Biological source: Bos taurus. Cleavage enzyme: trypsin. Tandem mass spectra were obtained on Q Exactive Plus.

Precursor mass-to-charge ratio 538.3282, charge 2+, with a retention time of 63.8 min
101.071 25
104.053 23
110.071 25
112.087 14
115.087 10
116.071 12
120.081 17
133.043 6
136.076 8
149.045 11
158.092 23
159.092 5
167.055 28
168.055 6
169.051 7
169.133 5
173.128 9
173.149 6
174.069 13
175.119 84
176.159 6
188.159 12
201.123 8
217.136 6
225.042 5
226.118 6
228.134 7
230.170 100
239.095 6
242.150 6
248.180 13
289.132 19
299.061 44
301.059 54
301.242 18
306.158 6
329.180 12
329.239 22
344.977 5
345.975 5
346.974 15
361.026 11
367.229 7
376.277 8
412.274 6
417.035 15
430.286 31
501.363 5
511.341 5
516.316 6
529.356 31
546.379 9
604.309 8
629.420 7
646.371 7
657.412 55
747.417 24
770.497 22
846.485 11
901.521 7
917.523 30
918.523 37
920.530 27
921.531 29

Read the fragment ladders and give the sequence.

Charge 2+ and m/z 538.3282 put the neutral mass of the precursor at 1074.642 Da.

y series, read from the C-terminus, starting from water plus a proton (19.018):
y1 175.119: +156.101 = R
y2 306.158: +131.039 = M
y? 646.371: +340.213 = a gap, left open
y? 747.417: +101.046 = T
End of the y ladder to MH+: 328.23 = V with the terminal +229.16

b series | from N-terminus | start H+ (1.007):
b1 329.239: +328.232 = V with the terminal +229.16
b2 430.286: +101.047 = T
b3 529.356: +99.070 = V
b4 657.412: +128.056 = Q
b5 770.497: +113.085 = L/I
End of the b ladder to MH+ - H2O: 287.14 = tentatively M + R, or T + W, order unknown

Match = (tmt)-VTVQLMR, mass (calc.) = 1074.642 Da. The masses do not tell L from I, so that choice is not read from the ladders.

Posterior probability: 95%
Assigned peaks:
imm(Q) 101.071
imm(M) 104.053
imm(R-17) 112.087
y1-17 158.092
y1 175.119
tag ion 230.170
y2-17 289.132
a1 301.242
y2 306.158
internal TVQ 329.180
b1 329.239
b2-18 412.274
b2 430.286
a3 501.363
b3-18 511.341
b3 529.356
a4 629.420
y5 646.371
b4 657.412
y6 747.417
b5 770.497